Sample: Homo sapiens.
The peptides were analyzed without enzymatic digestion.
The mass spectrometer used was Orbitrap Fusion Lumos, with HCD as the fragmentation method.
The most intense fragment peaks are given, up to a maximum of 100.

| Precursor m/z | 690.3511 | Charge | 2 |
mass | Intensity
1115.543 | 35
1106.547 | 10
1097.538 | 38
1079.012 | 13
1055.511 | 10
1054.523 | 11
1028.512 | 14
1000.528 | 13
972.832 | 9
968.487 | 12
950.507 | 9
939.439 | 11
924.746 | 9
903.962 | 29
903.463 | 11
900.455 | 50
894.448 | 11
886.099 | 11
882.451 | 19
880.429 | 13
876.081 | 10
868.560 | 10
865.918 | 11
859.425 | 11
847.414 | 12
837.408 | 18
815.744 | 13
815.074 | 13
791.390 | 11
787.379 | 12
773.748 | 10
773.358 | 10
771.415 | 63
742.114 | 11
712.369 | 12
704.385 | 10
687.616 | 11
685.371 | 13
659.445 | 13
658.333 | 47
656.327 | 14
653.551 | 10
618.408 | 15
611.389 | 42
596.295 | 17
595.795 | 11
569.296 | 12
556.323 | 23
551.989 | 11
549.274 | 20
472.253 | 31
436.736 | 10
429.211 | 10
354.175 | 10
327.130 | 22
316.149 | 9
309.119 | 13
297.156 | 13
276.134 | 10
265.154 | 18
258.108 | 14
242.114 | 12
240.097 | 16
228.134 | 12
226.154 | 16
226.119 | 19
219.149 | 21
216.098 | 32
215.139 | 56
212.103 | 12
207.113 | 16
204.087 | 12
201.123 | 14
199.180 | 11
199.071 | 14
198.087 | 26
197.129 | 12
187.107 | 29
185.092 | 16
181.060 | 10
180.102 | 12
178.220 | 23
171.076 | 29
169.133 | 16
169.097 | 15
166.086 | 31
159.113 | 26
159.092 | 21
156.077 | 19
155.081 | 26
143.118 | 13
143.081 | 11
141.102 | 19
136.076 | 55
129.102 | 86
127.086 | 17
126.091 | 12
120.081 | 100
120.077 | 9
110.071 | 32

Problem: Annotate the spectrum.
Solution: 166.09 y(1) +F; 265.15 y(2) +V; 216.10 b(2) +SQ; 472.25 b(5) +KGA; 658.33 b(6) +W; 771.42 b(7) +I; 900.46 b(8) +E; 1028.51 b(9) +Q; 1115.54 b(10) +S; 198.09 b(2)-18; 199.07 b(2)-17; 882.45 b(8)-18; 1097.54 b(10)-18; 549.27 b(10)-18^2+; 429.21 WIE internal; 120.08 immonium F; 159.09 immonium W

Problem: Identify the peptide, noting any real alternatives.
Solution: SQKGAWIEQSVF
Confidence: secure

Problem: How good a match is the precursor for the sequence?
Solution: We calculate m/z 690.3513, so the error is -0.3 ppm.

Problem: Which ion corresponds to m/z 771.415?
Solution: mz=771.415; ion=b(7); description=the first 7 residues (SQKGAWI), charge 1+